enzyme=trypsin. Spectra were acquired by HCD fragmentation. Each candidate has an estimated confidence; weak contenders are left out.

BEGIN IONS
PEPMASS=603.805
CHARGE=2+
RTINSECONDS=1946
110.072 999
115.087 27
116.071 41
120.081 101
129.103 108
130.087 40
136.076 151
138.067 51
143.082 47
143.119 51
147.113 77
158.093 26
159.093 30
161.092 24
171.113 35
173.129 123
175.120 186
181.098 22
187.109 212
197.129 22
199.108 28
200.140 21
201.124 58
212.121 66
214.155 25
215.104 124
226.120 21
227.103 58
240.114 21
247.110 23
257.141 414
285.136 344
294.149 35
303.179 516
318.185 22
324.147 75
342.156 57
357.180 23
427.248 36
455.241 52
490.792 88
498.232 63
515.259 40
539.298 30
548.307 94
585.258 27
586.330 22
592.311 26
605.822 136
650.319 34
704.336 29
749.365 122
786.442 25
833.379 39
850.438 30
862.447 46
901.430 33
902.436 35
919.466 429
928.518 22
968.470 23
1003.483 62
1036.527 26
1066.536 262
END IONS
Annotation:
- 129.10: y1-H2O
- 130.09: y1-NH3
- 147.11: y1
- 187.11: a2
- 215.10: b2
- 294.15: y2
- 357.18: b4
- 650.32: y5
- 786.44: y7-CH4SO
- 850.44: y7
- 928.52: y9-CH4SO
Best candidate: DVAATVEQVM(ox)K
Probability: 0.90
Elemental formula: C50H87N13O19S; Share of listed intensity explained: 12%; Cleavages seen: 5 of 10; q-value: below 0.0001; Measured neutral mass: 1205.595 Da; Order not fixed by the main ion series: D1-V2, T5-V6, E7-V9
Probable co-eluting peptide: HFGLFSPDQR (2+), giving y1 175.12, b2 285.14, y2 303.18, b3 342.16, b4 455.24, y4 515.26, y6 749.37, y7 862.45, b8 901.43, y8 919.47, y9 1066.54